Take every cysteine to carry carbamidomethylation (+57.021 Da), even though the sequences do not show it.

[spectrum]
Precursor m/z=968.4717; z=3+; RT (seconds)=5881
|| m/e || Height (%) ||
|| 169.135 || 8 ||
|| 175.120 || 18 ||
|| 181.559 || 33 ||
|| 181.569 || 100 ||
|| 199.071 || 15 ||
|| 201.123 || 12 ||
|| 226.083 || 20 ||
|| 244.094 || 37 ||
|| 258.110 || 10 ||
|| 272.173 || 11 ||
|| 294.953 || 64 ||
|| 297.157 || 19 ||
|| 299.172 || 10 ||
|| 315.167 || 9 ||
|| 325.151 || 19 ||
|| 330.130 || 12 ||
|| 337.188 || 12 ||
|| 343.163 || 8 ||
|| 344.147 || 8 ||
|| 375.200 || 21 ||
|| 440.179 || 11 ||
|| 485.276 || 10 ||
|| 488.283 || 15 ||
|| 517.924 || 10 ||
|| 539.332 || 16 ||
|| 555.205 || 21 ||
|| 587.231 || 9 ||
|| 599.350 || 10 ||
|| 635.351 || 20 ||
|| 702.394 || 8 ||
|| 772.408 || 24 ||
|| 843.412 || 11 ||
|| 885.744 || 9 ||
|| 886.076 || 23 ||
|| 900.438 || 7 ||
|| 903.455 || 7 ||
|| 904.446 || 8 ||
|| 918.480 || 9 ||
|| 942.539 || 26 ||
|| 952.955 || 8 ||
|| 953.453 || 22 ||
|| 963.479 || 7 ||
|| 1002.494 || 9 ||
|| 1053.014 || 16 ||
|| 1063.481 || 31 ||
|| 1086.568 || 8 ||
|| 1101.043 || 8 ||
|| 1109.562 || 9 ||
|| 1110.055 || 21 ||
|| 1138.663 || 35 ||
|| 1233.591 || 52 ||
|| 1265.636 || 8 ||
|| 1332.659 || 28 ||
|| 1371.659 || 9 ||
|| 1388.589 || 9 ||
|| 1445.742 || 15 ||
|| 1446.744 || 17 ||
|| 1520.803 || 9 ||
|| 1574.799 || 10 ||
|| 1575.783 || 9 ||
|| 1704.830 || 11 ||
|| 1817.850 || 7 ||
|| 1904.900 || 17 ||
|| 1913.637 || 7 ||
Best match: ENVDDILTVSDQELVK[+42.0106]CMHFLAER
Estimated probability: 0.99
Runners-up: none
Modifications: acetylation on K16 | Molecular formula: C124H199N33O43S2 | Theoretical neutral mass: 2902.3841 Da | Bond coverage: 18 of 23 | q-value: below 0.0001 | Protein: L-threo-3-hydroxyaspartate ammonia-lyase (SRY1, P36007) | Protein positions: 248-271 | Species: Saccharomyces cerevisiae | Observed mass: 2902.393 Da | Residues the ladder does not order: E1-N2, D4-I6, D11-Q12, A22-E23
Peak assignments: y1 +R (175.120); y3 +AE (375.200); y4 +L (488.283); y5 +F (635.351); y6 +H (772.408); y7 +M (903.455); y8 +C (1063.481); y9 +K[+42.0106] (1233.591); y10 +V (1332.659); y11 +L (1445.742); y12 +E (1574.799); y14 +DQ (1817.850); y15 +S (1904.900); y15 2+ (952.955); y16 2+ +V (1002.494); y17 2+ +T (1053.014); y18 2+ +L (1109.562); b2 +EN (244.094); b3 +V (343.163); b8 (900.438); y13-NH3 2+ (843.412); y18-NH3 2+ (1101.043); b2-H2O (226.083); b3-H2O (325.151); b4-H2O (440.179); b5-H2O (555.205); a3 (315.167); TV internal (201.123); QE internal (258.110); VDD internal (330.130); DDI internal (344.147); y18 2+ M+1 (1110.055); y11 M+1 (1446.744)

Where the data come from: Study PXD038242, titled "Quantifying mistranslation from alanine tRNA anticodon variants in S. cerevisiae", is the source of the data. Sample origin: Saccharomyces cerevisiae. The sample: material: cells; medium: medium lacking leucine and uracil. Enzyme: trypsin. Fragmentation by HCD; spectra measured on Orbitrap Eclipse.